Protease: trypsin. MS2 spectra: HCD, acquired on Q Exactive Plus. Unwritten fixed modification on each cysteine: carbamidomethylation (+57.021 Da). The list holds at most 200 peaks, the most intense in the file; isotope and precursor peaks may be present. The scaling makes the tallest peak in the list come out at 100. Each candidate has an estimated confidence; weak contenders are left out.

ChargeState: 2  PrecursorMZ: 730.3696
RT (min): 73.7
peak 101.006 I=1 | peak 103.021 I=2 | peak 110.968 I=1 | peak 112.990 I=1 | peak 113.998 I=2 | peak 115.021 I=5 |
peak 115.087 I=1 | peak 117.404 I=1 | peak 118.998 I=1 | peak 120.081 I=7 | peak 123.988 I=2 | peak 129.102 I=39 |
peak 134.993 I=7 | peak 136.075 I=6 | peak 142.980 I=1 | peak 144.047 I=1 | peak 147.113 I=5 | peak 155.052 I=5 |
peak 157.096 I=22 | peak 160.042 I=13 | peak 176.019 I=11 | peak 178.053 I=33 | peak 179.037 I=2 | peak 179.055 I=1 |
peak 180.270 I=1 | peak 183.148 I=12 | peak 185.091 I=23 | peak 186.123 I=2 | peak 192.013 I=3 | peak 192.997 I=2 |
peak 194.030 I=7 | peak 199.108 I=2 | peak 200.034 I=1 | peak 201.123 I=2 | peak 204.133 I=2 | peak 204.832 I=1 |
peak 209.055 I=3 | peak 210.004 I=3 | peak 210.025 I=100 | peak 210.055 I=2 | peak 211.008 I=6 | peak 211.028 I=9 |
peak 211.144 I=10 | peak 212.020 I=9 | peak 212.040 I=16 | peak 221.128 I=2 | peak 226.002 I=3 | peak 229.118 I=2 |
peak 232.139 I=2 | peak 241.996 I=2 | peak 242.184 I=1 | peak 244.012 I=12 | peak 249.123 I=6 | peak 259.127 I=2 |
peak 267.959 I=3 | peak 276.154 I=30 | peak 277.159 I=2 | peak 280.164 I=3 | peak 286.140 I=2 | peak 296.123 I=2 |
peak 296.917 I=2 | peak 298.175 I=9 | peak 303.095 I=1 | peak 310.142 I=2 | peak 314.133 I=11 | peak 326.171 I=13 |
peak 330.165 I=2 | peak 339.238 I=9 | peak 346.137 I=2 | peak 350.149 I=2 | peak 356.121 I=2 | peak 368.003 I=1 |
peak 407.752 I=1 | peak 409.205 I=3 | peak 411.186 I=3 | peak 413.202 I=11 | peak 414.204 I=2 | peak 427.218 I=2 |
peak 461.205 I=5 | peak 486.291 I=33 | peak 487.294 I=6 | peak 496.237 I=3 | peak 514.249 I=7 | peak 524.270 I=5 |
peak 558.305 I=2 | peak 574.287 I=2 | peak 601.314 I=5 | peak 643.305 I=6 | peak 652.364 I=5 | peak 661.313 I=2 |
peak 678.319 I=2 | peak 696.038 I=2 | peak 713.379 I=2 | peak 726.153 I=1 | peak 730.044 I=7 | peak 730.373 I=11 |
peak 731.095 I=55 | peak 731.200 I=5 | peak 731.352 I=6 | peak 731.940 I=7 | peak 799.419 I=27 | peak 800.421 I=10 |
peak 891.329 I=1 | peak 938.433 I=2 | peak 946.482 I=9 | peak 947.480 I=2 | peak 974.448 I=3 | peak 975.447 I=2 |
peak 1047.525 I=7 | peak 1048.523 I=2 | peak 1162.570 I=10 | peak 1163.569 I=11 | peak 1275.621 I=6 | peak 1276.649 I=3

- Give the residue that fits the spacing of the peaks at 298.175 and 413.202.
  A gap of 115.027 fits aspartate (D), residue mass 115.027.

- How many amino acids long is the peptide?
  Residues: 13.

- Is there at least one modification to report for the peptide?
  Negative.

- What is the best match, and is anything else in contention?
  SPIDTFPTDPIKE, very high

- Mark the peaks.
  486.291 (y4); 276.154 (y2); 799.419 (y7); 185.091 (b2); 157.096 (a2); 326.171 (internal-PID); 1163.569 (y10 13C); 413.202 (b4); 314.133 (internal-PTD); 800.421 (y7 13C); 1162.570 (y10); 339.238 (internal-PIK); 946.482 (y8); 298.175 (b3); 514.249 (b5); 1047.525 (y9); 120.081 (immonium F); 487.294 (y4 13C); 643.305 (b6-H2O); 524.270 (y9^2); 461.205 (internal-DTFP); 652.364 (internal-PTDPIK); 601.314 (y5); 974.448 (b9); 496.237 (b5-H2O); 280.164 (b3-H2O); 411.186 (internal-PTDP); 259.127 (y2-NH3); 277.159 (y2 13C); 427.218 (internal-PIDT); 975.447 (b9 13C); 1048.523 (y9 13C); 574.287 (internal-PIDTF); 661.313 (b6); 414.204 (b4 13C); 947.480 (y8 13C); 330.165 (internal-IDT); 296.123 (internal-PTD-H2O)

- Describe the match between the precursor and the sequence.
  +0.3 ppm, based on a calculated m/z of 730.3694.

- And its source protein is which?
  Prostatic acid phosphatase (ACP3, P15309), residues 48 to 60.

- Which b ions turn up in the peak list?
  b2, b3, b4, b5, b6 and b9.